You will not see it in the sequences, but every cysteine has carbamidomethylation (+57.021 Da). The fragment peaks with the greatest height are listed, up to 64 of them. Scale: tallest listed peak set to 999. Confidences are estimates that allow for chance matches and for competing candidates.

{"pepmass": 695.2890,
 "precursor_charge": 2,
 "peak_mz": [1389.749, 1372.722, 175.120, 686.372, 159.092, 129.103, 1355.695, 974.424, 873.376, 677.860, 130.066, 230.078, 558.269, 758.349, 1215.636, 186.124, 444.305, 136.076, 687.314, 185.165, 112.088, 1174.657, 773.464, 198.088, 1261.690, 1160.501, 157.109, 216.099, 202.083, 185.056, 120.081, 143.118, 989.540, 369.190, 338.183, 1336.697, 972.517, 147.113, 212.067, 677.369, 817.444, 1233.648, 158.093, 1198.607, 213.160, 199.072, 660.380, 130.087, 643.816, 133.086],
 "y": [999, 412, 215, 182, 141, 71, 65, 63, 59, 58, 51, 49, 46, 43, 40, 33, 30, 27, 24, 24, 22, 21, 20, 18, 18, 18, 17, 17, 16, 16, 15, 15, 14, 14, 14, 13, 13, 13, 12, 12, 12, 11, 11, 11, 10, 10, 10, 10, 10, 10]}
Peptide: DNWTDAEGYYR (0.99)
Formula: C61H80N16O22
Monoisotopic mass: 1388.5633 Da
Matched intensity: 25%
Cleavages seen: 8 of 10
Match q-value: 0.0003
Measured neutral mass: 1388.563 Da
Residues the ladder does not order: D1-N2, G8-Y9
What each peak is: {"175.12": "y1", "159.09": "W immonium", "974.42": "y8", "873.38": "y7", "230.08": "b2", "558.27": "y4", "758.35": "y6", "136.08": "Y immonium", "687.31": "y5", "112.09": "R-NH3 immonium", "1160.50": "y9", "157.11": "y1-H2O", "202.08": "a2", "338.18": "y2", "212.07": "b2-H2O", "158.09": "y1-NH3"}

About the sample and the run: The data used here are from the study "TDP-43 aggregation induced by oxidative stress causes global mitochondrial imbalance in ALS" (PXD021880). Species: Mus musculus. Digest: trypsin. Tandem mass spectra were obtained on Q Exactive HF. Processing: isotope clusters collapsed and converted to charge 1; other peaks left as measured.